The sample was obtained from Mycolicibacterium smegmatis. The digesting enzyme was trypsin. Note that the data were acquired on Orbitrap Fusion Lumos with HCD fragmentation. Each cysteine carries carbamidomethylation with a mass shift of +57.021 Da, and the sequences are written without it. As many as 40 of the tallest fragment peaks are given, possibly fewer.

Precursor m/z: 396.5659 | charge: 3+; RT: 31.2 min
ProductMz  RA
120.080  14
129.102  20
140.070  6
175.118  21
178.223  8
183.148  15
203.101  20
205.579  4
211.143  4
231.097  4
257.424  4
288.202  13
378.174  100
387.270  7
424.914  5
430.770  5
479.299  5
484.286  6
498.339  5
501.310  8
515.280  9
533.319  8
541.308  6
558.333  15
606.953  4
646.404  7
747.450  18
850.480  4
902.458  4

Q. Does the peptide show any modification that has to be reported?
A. No, there is none to report.

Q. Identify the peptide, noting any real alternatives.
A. TEPLTLVMKR
P(correct): 99%

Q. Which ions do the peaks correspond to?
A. 175.118: y1 | 533.319: y4 | 646.404: y5 | 747.450: y6 | 430.770: y7++ | 479.299: y8++ | 231.097: b2 | 203.101: a2